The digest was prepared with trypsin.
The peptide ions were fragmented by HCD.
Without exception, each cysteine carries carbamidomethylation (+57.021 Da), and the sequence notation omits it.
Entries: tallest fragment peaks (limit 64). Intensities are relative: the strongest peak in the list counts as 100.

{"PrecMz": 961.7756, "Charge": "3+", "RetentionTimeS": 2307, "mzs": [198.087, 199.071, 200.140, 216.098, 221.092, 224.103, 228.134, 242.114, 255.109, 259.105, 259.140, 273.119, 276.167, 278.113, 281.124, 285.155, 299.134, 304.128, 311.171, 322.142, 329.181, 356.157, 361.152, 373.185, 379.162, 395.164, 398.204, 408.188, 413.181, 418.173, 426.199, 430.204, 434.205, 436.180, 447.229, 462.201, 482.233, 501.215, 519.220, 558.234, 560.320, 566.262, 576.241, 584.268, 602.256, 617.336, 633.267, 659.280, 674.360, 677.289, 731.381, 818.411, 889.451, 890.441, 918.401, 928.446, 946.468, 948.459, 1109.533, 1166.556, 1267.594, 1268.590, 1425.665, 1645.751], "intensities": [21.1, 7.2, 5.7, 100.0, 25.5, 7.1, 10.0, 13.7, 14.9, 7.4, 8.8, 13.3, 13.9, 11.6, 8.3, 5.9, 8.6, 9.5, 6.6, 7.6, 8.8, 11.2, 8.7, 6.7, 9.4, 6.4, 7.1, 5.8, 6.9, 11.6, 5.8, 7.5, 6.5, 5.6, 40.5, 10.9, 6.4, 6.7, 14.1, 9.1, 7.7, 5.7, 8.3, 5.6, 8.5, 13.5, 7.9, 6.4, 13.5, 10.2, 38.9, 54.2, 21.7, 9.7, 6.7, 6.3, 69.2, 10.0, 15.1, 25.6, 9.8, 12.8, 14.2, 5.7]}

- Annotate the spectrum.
  276.17: y2 | 447.23: y4 | 560.32: y5 | 617.34: y6 | 674.36: y7 | 731.38: y8 | 818.41: y9 | 889.45: y10 | 946.47: y11 | 1109.53: y12 | 1166.56: y13 | 1267.59: y14 | 1425.67: y16 | 1645.75: y18 | 216.10: b2 | 329.18: b3 | 259.14: y2-NH3 | 373.19: y3-NH3 | 430.20: y4-NH3 | 928.45: y11-H2O | 198.09: b2-H2O | 199.07: b2-NH3 | 311.17: b3-H2O | 426.20: b5-NH3 | 584.27: b7-NH3 | 200.14: int(NI-CO) | 221.09: int(GY) | 228.13: int(NI) | 255.11: int(GNT-H2O) | 259.11: int(SGGG) | 273.12: int(GNT) | 278.11: int(GYG) | 285.16: int(NIG) | 304.13: int(TGY-H2O) | 322.14: int(TGY) | 379.16: int(GTGY) | 1268.59: y14 13C

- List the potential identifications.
  TNIGGTGYGTGTGTGYGTTGYGASGGGIGNTR
Assignment confidence: 99%

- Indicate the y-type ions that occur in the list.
  y2, y4, y5, y6, y7, y8, y9, y10, y11, y12, y13, y14, y16 and y18.

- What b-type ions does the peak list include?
  b2 and b3.

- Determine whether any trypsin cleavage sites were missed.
  No site was missed.

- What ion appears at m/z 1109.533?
  It is y12 at m/z 1109.533: the last 12 residues (YGASGGGIGNTR), charge 1+.